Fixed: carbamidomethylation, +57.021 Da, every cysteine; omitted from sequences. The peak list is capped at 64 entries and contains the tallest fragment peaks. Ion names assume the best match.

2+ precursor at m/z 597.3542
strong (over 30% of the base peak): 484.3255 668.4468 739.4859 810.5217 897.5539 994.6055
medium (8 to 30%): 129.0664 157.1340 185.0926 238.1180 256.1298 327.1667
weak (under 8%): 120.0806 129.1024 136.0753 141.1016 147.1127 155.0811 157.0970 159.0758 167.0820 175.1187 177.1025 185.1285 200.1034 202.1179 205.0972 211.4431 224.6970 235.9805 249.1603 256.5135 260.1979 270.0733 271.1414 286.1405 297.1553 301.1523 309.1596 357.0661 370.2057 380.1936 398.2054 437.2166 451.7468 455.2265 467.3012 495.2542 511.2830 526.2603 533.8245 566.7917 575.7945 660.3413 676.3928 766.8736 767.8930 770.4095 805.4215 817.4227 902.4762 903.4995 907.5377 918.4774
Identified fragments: 994.61 -> y10, 897.55 -> y9, 739.49 -> y7, 810.52 -> y8, 668.45 -> y6, 484.33 -> y4, 185.09 -> PS internal, 327.17 -> AAPS internal, 157.13 -> AL-CO internal, 256.13 -> APS internal, 238.12 -> APS-H2O internal, 129.07 -> b2, 398.21 -> PSAAA internal, 157.10 -> PS-CO internal, 200.10 -> b3, 175.12 -> y1, 455.23 -> b6, 467.30 -> y4-NH3, 167.08 -> PS-H2O internal, 437.22 -> b6-H2O, 301.15 -> SAAA internal, 526.26 -> b7, 185.13 -> AL internal, 297.16 -> b4, 159.08 -> SA internal
Proposed sequence: GAAPSAAALPVLR
Match confidence: secure, 99%
Mods: none | Elemental formula: C53H92N16O15 | Calculated monoisotopic mass: 1192.6928 Da | Mass error: +0.9 ppm | Explained intensity: 80% | Source protein: HEAT repeat-containing protein 5B (LOC113499540, A0A7E5W5E2) | Neutral mass: 1192.694 Da

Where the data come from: The study's record names Spodoptera frugiperda and Trichoplusia ni. Experimental condition: strain: High Five; material: cells; extract: tryptic peptides, high pH reversed-phase prefractionated; method: MaxQuant Andromeda peak list, HCD FTMS. Proteolysis was carried out with trypsin. Fragment peaks have been charge-reduced to 1+ wherever their charge could be determined.